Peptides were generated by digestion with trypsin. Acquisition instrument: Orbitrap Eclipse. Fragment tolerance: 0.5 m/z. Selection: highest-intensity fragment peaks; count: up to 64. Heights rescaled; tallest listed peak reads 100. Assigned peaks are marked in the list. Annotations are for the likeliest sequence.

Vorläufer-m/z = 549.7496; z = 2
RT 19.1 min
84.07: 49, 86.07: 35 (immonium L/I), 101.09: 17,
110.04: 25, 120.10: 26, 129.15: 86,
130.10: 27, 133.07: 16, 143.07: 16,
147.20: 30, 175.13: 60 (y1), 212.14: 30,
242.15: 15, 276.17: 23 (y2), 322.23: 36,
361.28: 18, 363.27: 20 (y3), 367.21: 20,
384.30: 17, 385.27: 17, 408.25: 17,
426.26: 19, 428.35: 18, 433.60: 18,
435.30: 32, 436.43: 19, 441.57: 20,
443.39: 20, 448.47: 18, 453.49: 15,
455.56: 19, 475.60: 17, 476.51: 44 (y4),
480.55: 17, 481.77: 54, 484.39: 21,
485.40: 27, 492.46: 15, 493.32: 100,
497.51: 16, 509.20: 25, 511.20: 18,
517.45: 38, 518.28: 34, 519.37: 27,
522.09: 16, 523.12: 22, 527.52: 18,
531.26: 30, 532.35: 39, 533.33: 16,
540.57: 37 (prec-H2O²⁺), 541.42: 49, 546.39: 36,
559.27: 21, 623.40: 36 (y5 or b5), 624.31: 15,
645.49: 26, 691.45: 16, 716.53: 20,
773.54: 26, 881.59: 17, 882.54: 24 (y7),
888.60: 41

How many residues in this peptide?
9 residues.

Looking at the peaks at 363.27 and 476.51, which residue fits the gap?
The spacing of 113.24 matches leucine or isoleucine (L/I), whose residue mass is 113.08.

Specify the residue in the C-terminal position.
That is arginine (R).

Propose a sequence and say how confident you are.
TDC(cam)VM(ox)ISTR
Posterior probability: 99%

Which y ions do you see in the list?
y1, y2, y3, y4 and y7.

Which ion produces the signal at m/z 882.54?
The peak at m/z 882.54 comes from y7, that is, the last 7 residues (CVMISTR), charge 1+.

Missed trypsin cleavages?
Missed cleavages: none.